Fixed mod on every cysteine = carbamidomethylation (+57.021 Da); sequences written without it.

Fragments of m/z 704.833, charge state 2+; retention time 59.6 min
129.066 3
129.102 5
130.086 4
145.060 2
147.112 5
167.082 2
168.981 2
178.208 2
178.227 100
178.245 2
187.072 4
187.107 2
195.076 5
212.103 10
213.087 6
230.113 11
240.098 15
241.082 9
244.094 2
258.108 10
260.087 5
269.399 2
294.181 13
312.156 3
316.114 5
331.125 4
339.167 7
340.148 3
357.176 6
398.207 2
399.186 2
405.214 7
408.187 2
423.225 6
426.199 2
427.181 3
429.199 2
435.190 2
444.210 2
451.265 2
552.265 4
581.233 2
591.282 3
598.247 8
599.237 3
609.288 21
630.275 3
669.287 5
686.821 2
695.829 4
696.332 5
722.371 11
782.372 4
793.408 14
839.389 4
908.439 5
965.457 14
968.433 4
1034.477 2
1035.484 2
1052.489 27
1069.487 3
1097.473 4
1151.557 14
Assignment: QEVSGDALGEEFK
How sure: 0.99
Modified residues: none
Theoretical neutral mass: 1407.6518 Da
Explained intensity: 64%
Backbone bonds with an ion: 11 of 12
Peptide ends: one end was not made by the enzyme
Matched peaks: y1-H2O at 129.102, y1-NH3 at 130.086, internal SG at 145.060, y1 at 147.112, internal DA at 187.072, internal VS at 187.107, a2 at 230.113, b2-H2O at 240.098, b2-NH3 at 241.082, internal GDA at 244.094, b2 at 258.108, internal SGD at 260.087, y2 at 294.181, internal GEE at 316.114, internal SGDA at 331.125, b3-H2O at 339.167, b3-NH3 at 340.148, b3 at 357.176, y3-H2O at 405.214, y3 at 423.225, b4-H2O at 426.199, b4-NH3 at 427.181, internal LGEE at 429.199, b4 at 444.210, y4 at 552.265, y5-H2O at 591.282, b6-H2O at 598.247, y5 at 609.288, b7-H2O at 669.287, p-H2O++ at 695.829, p-H2O++ isotope at 696.332, y6 at 722.371, b8-H2O at 782.372, y7 at 793.408, b9-H2O at 839.389, y8 at 908.439, y9 at 965.457, b10-H2O at 968.433, y10-H2O at 1034.477, y10-H2O isotope at 1035.484, y10 at 1052.489, b11-H2O at 1097.473, y11 at 1151.557

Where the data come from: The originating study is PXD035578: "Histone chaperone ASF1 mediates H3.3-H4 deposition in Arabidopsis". Taxonomy: Arabidopsis thaliana. Experimental condition: strain: Col-0; method: IP-MS, 140 min gradient, Orbitrap. The protease used was trypsin. Dissociation method: HCD.